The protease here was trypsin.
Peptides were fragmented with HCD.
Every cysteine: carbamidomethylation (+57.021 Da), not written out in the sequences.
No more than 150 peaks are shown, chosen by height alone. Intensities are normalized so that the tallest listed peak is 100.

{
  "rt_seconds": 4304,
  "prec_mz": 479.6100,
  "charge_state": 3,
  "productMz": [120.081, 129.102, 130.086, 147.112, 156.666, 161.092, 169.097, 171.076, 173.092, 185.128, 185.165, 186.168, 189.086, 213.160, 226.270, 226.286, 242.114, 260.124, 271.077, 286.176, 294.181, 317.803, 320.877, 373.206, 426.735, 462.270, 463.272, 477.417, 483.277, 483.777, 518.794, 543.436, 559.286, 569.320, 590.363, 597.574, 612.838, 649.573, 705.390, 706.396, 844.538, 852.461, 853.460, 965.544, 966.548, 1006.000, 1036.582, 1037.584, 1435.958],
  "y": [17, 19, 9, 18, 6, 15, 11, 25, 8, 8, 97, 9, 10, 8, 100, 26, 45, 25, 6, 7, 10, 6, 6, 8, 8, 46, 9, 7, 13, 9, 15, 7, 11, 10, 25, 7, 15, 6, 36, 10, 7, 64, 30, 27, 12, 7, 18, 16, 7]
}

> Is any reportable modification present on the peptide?
No.

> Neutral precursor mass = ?
It is 1435.808 Da, since (m/z − 1.00728) × 3 gives that value.

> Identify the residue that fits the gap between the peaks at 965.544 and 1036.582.
Gap: 71.038 | Match: alanine (A) | Residue mass: 71.037

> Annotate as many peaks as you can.
- F immonium, 120.081
- y1-H2O+, 129.102
- y1-NH3+, 130.086
- y1+, 147.112
- int ST-CO, 161.092
- int PA, 169.097
- int ST-H2O, 171.076
- int TA, 173.092
- int AL, 185.128
- a2+, 185.165
- a2+ isotope, 186.168
- int ST, 189.086
- b2+, 213.160
- int STA-H2O, 242.114
- int STA, 260.124
- int TAL, 286.176
- y2+, 294.181
- int LSTA, 373.206
- y7++, 426.735
- y4+, 462.270
- y4+ isotope, 463.272
- y8++, 483.277
- y8++ isotope, 483.777
- y9++, 518.794
- y10++, 569.320
- y5+, 590.363
- y11++, 612.838
- y6+, 705.390
- y6+ isotope, 706.396
- y7+, 852.461
- y7+ isotope, 853.460
- y8+, 965.544
- y8+ isotope, 966.548
- y9+, 1036.582
- y9+ isotope, 1037.584

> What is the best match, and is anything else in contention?
VLSTALFDKPAFK
Posterior probability: 0.99

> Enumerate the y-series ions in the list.
y1, y2, y4, y5, y6, y7, y8, y9, y10 and y11.